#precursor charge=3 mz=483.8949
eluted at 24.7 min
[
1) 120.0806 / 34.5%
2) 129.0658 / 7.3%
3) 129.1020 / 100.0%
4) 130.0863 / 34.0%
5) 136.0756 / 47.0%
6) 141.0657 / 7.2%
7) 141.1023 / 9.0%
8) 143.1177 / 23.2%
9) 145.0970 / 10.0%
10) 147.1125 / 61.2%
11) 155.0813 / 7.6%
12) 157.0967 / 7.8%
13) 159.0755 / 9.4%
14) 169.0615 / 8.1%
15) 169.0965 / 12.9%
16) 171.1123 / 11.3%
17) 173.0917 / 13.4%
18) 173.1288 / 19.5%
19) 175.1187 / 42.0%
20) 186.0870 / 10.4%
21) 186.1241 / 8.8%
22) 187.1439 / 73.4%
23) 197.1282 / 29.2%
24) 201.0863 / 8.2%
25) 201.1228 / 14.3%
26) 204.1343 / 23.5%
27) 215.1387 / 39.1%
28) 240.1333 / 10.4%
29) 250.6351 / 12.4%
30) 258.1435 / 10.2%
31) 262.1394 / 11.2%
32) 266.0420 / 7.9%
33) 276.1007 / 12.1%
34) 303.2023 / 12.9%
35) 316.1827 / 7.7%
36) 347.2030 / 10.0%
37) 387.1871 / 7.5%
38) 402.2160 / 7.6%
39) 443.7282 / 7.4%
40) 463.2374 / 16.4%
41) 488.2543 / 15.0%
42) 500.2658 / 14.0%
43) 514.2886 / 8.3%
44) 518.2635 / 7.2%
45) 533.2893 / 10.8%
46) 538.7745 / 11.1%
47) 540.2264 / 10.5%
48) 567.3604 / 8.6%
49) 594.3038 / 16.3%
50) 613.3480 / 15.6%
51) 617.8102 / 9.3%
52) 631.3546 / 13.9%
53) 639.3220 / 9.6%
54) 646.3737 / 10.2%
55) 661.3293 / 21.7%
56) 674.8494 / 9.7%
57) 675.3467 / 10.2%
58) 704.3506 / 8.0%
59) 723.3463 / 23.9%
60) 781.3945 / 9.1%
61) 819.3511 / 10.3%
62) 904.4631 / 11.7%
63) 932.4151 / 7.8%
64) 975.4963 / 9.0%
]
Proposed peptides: {"TIGVM[+15.9949]IM[+15.9949]THGDDK": 0.99}
PTMs: oxidation on M5 and oxidation on M7 | Mass error: -0.7 ppm | Intensity explained: 34% | Bonds covered: 5 of 12 | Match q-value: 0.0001 | Observed mass: 1448.663 Da | Residues whose order the peaks leave open: T1-I2, G3-V4, I6-D11
Annotated peaks:
ion	m/z
y(1)-18	129.1020
y(1)-17	130.0863
y(1)	147.1125
a(2)	187.1439
b(2)-18	197.1282
b(2)	215.1387
y(2)	262.1394
b(5)	518.2635
y(9)^2	540.2264
y(8)	932.4151
Looks chimeric with: M[+15.9949]DLTAEELKEEK, 3+, precursor 484.57. Ions: y(4) 533.2893, y(5) 646.3737, y(7) 904.4631, y(8) 975.4963

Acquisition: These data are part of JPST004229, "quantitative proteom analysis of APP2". Taxonomy: Arabidopsis thaliana. Proteins were cut into peptides with trypsin. For these measurements the instrument was Orbitrap Exploris 480 and fragmentation was done by HCD.